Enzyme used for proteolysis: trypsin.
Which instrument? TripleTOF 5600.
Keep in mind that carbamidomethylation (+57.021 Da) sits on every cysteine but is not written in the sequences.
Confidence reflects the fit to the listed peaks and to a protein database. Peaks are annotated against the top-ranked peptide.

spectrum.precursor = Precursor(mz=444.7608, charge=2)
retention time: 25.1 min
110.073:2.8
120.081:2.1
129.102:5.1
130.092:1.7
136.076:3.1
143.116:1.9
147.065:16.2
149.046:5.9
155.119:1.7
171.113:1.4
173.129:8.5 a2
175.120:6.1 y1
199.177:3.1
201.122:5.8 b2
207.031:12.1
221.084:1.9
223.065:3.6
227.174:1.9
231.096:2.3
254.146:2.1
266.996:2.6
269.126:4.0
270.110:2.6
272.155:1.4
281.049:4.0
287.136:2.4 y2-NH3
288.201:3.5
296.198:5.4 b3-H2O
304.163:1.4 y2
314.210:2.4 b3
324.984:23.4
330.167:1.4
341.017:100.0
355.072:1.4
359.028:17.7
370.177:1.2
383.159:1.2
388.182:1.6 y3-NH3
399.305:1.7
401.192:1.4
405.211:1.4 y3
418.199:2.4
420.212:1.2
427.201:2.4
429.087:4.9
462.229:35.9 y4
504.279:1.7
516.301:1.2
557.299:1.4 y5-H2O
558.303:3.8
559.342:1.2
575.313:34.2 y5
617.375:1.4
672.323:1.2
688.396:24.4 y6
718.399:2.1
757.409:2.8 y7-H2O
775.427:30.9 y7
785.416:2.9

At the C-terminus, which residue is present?
Arginine, symbol R.

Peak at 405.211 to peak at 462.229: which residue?
Gap of 57.018 observed, consistent with residue mass 57.021 for glycine (G).

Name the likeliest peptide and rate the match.
LSLIGTER, 0.99

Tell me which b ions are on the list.
b2 and b3.

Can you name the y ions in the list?
y1, y2, y3, y4, y5, y6 and y7.

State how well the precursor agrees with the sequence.
Calculated m/z 444.7611 implies an error of -0.7 ppm.